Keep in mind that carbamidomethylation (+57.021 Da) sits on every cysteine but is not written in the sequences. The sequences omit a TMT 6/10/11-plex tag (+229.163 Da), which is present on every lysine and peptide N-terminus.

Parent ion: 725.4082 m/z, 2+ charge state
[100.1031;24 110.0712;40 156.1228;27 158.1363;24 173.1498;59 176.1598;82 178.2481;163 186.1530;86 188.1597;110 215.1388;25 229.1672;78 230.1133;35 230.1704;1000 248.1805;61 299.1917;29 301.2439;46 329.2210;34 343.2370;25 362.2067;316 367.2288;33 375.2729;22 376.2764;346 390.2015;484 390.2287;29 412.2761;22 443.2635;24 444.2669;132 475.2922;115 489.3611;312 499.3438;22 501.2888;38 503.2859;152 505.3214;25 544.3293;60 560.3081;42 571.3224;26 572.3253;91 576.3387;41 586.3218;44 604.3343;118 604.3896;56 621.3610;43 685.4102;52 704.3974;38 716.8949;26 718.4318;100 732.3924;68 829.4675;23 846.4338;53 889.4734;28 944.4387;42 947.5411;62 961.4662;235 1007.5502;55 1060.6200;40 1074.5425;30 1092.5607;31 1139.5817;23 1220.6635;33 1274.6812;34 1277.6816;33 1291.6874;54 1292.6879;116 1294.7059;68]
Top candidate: CLTQNDLK, probability 99%
Molecular formula: C56[13C]8H110N14[15N]2O19S
Calculated mass: 1448.8063 Da
Share of listed intensity explained: 65%
Backbone bonds with an ion: 7 of 7
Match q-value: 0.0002
Source protein: Rho-associated protein kinase 2 (ROCK2, O75116)
Precursor neutral mass: 1448.802 Da
Fragment matches: 215.1388 [int. LT], 230.1133 [int. TQ], 230.1704 [tag ion], 362.2067 [a1], 376.2764 [y1], 390.2015 [b1], 475.2922 [a2], 489.3611 [y2], 503.2859 [b2], 576.3387 [a3], 586.3218 [b3-H2O], 604.3343 [b3], 604.3896 [y3], 704.3974 [a4], 716.8949 [parent-NH3++], 718.4318 [y4], 732.3924 [b4], 829.4675 [y5-NH3], 846.4338 [b5], 944.4387 [b6-NH3], 947.5411 [y6], 961.4662 [b6], 1060.6200 [y7], 1074.5425 [b7]

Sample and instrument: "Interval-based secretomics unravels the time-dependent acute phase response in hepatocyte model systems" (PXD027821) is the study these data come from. Derived from Homo sapiens. Sample details: material: secretome (cell culture supernatant). Digested with trypsin. Instrument | Q Exactive.